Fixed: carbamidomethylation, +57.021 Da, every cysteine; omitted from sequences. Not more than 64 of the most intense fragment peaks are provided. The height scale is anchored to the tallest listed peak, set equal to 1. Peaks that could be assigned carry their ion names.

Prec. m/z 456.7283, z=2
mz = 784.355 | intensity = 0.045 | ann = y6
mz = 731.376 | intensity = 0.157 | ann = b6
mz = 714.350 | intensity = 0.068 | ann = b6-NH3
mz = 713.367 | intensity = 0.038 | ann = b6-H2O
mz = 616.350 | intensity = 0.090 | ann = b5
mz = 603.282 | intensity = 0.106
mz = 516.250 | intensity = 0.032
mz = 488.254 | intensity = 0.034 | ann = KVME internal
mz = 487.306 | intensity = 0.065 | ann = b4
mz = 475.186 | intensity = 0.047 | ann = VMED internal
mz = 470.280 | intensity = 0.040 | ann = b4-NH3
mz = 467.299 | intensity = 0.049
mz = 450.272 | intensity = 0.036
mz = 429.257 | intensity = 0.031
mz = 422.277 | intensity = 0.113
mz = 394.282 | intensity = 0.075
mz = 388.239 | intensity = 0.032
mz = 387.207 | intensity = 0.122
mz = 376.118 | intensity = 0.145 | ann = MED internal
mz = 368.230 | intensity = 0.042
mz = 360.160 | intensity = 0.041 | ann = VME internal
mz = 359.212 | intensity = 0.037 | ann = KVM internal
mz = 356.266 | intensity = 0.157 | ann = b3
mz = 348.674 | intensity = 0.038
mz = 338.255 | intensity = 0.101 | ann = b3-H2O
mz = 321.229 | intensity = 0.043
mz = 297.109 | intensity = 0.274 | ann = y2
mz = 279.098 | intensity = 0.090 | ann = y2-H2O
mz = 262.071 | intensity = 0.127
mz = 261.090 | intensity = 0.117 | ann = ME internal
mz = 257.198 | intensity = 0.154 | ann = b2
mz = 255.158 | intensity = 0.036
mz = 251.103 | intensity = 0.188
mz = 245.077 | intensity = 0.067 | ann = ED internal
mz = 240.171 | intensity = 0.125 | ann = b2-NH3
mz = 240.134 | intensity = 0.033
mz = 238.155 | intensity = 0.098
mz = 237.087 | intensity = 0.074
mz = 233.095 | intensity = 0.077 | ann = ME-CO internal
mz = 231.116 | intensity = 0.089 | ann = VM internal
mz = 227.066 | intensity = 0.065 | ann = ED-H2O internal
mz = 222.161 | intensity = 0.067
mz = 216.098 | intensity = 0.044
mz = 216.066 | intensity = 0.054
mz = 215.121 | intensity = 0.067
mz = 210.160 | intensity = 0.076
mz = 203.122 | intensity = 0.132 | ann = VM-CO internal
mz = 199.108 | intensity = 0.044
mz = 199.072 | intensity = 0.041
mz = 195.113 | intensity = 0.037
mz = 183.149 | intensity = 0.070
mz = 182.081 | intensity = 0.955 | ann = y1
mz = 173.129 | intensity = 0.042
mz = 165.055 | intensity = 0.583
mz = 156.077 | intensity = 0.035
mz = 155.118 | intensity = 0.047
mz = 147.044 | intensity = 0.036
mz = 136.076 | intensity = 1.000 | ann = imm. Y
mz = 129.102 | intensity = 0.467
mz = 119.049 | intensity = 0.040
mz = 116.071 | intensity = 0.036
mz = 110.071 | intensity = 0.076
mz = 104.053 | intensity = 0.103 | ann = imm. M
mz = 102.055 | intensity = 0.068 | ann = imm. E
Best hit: KKVMEDY
Est. probability: 99%
Modifications: none | Precursor error: -0.2 ppm | Explained intensity: 58% | Cleavages seen: 6 of 6 | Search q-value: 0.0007 | Observed mass: 911.442 Da | Residues whose order the peaks leave open: none

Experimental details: In terms of species, the sample is from Caenorhabditis elegans. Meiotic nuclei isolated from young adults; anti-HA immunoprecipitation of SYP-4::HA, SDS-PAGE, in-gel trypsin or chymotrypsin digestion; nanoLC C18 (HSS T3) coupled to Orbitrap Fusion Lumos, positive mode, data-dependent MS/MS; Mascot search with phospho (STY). Sample conditions: strain: syp-4::ha(ie29); gfp::cosa-1(meIs8); genotype: HA-tagged SYP-4, GFP-tagged COSA-1; material: meiotic nuclei from germline; time: young adult (48 hours after L1); medium: peptone-enriched nematode growth medium with E. coli OP50; treatment: bait: anti-HA antibody (SYP-4::HA); extract: anti-HA immunoprecipitation, in-gel digestion. The sample was digested using chymotrypsin.